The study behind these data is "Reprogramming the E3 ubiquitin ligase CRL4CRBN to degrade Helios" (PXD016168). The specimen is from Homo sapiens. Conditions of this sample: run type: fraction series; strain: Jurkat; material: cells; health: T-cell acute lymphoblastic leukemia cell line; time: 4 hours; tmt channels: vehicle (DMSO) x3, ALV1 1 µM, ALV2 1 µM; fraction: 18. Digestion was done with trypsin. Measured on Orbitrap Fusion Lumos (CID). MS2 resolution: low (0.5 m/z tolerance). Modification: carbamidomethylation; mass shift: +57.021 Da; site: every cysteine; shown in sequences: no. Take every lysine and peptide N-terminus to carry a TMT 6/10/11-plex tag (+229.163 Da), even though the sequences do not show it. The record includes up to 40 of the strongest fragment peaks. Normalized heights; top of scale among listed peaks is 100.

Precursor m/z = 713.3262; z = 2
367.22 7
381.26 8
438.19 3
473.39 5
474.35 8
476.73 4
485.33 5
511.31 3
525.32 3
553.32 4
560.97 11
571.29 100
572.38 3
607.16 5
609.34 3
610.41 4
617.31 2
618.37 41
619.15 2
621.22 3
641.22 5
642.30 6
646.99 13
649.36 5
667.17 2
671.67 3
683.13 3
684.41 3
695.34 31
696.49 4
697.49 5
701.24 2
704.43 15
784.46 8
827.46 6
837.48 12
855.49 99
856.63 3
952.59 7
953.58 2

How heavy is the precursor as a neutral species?
Evaluating 2 × (m/z − 1.00728) gives 1424.638 Da.

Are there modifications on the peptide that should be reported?
The answer is no.

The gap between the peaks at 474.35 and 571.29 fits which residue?
Observed 96.94, residue mass 97.05, matched to proline (P).

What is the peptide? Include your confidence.
GADHSSAPPADGD
P(correct): 99%

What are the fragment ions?
474.35 [y5] | 571.29 [y6] | 642.30 [y7] | 473.39 [b3] | 610.41 [b4] | 697.49 [b5] | 784.46 [b6] | 855.49 [b7] | 952.59 [b8] | 560.97 [b10^2+] | 618.37 [b11^2+] | 646.99 [b12^2+] | 553.32 [y6-H2O] | 837.48 [b7-H2O] | 827.46 [a7] | 704.43 [precursor-H2O^2+] | 572.38 [y6 13C] | 856.63 [b7 13C]

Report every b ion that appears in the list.
b3, b4, b5, b6, b7, b8, b10, b11 and b12.

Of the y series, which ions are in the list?
y5, y6 and y7.